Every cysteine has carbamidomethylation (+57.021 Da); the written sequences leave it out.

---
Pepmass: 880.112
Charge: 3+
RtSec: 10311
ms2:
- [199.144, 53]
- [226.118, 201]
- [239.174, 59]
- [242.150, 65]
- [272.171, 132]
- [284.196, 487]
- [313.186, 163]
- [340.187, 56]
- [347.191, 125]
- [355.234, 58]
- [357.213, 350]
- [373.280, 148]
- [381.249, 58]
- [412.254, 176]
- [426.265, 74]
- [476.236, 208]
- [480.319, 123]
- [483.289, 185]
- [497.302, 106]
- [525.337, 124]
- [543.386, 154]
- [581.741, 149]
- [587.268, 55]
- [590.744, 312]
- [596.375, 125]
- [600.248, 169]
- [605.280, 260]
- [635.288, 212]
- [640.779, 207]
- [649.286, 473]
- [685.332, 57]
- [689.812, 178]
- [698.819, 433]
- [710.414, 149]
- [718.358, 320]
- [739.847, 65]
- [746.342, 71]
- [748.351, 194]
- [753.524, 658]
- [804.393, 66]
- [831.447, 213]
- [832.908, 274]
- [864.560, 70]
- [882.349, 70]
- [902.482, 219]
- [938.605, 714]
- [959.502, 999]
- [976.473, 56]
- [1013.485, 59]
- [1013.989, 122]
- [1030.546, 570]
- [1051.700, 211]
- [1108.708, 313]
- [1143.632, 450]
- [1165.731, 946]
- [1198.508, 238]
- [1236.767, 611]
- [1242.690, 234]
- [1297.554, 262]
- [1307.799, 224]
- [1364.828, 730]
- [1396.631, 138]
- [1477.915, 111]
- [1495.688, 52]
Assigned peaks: 959.502: y9+ | 1030.546: y10+ | 649.286: b13++ | 1143.632: y11+ | 698.819: b14++ | 357.213: int(TGVV) | 718.358: y6+ | 590.744: b12-H2O++ | 1297.554: b13+ | 605.280: y5+ | 1198.508: b12+ | 1242.690: y12+ | 902.482: y8+ | 831.447: y7+ | 476.236: y4+ | 640.779: b13-NH3++ | 748.351: b15++ | 689.812: b14-H2O++ | 313.186: int(LAGA) | 1396.631: b14+ | 347.191: y3+ | 882.349: b8+ | 242.150: int(LAG) | 739.847: b15-NH3++ | 355.234: int(GVVV) | 587.268: y5-H2O+ | 199.144: int(VV) | 1495.688: b15+
Proposed peptide: SQDHEIGDGTTGVVVLAGALLEEAEK [very high, 99%]
Mods: none
Calculated mass: 2637.3134 Da
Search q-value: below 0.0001
Observed mass: 2637.314 Da
Order taken from the database: S1-D8, G9-G12, A24-K26
Another precursor seems to contribute: VALLGAAGGIGQPLGLLLK (2+, m/z 881.05): 284.196: b3+ | 373.280: y3+ | 525.337: b6+ | 543.386: y5+ | 596.375: b7+ | 710.414: b9+ | 753.524: y7+ | 938.605: y9+ | 1108.708: y11+ | 1165.731: y12+ | 1236.767: y13+ | 1307.799: y14+ | 1364.828: y15+ | 1477.915: y16+

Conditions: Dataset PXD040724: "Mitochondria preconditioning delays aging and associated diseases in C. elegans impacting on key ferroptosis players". Sample origin: Caenorhabditis elegans. Recorded for this sample: material: whole worms; extract: tryptic digest of worm lysate. Peptides were produced with trypsin as the protease. Acquired on Q Exactive.